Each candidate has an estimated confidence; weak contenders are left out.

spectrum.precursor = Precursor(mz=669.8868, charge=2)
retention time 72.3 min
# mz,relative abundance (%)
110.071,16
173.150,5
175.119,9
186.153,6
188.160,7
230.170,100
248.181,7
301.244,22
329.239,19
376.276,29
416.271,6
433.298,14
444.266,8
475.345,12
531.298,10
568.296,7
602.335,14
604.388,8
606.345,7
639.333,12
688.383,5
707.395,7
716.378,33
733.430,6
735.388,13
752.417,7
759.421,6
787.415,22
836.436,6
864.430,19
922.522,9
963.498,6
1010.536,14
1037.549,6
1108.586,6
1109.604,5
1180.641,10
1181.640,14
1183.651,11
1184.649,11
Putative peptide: (tmt)-VSW(kyn)EEVK(tmt)
Confidence: probable, 90%
Not ruled out: -
Modified residues: a TMT 6/10/11-plex tag on the N-terminus, oxidation to kynurenine on W3 and a TMT 6/10/11-plex tag on K7
Elemental formula: C55[13C]8H101N11[15N]2O18
Theoretical neutral mass: 1337.7597 Da
Precursor error: -0.5 ppm
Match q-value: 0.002
From protein: Histidine--tRNA ligase, cytoplasmic (Hars1, Q61035)
Species: Mus musculus
Fragment assignments: 230.170 whole tag | 301.244 a1 | 329.239 b1 | 376.276 y1 | 416.271 b2 | 475.345 y2 | 604.388 y3 | 606.345 b3 | 707.395 a4 | 733.430 y4 | 735.388 b4 | 836.436 a5 | 864.430 b5 | 963.498 b6 | 1010.536 y6

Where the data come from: Sample organism: Mus musculus. The sample: strain: C57BL/6J background; material: hippocampus; time: postnatal day 20; extract: total proteome (phospho-enrichment flow-through), high-pH reversed-phase fraction; tmt mix: 5 control and 5 Ndr1/2 double knockout hippocampi; fraction: high-pH fraction 4. Protease used: trypsin. Note that the data were acquired on Orbitrap Eclipse with HCD fragmentation.